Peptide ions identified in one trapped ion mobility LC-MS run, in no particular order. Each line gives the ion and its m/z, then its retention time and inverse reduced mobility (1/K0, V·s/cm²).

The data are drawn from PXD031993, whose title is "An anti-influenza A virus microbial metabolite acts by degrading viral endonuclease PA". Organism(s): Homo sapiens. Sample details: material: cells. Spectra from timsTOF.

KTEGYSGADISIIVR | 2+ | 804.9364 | 42.9 min | 1.052
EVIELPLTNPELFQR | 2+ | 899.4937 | 78.7 min | 1.138
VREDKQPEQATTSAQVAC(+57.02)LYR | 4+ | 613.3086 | 24.6 min | 0.900
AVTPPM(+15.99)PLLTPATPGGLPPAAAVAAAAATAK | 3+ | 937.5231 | 80.0 min | 1.201
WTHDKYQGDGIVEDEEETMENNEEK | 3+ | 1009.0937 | 34.5 min | 1.014
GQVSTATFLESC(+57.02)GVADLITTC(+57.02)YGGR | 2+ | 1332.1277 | 79.2 min | 1.349
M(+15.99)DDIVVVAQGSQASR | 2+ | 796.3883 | 29.8 min | 1.032
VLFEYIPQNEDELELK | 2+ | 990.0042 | 70.8 min | 1.184
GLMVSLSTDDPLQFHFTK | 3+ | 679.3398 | 73.9 min | 0.927
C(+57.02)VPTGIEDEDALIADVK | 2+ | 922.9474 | 59.4 min | 1.139
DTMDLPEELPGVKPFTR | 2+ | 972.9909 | 63.8 min | 1.174
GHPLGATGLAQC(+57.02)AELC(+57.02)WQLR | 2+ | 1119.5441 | 58.8 min | 1.238
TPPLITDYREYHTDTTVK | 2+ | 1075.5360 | 36.1 min | 1.286
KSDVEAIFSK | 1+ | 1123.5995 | 28.3 min | 1.232
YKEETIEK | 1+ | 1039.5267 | 7.3 min | 1.141
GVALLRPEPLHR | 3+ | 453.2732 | 28.6 min | 0.765
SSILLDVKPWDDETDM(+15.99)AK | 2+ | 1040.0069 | 57.2 min | 1.208
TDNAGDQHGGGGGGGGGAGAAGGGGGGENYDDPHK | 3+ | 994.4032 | 7.1 min | 0.987
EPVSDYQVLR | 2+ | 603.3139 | 32.2 min | 0.930
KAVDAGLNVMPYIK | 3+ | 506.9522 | 49.0 min | 0.825
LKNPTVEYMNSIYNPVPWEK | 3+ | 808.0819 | 64.0 min | 0.942
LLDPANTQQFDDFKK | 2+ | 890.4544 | 41.7 min | 1.149
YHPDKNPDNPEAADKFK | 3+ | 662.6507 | 9.4 min | 0.910
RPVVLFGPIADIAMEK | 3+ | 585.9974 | 72.7 min | 0.825
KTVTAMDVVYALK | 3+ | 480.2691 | 54.2 min | 0.810
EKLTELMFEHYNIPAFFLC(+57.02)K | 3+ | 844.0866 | 81.1 min | 0.972
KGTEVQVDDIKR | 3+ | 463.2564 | 10.2 min | 0.782
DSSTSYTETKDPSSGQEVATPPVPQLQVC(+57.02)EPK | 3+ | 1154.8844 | 50.0 min | 1.097
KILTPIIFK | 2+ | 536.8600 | 47.8 min | 0.904
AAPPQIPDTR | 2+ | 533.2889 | 21.3 min | 0.873
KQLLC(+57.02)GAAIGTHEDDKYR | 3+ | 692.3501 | 18.7 min | 0.989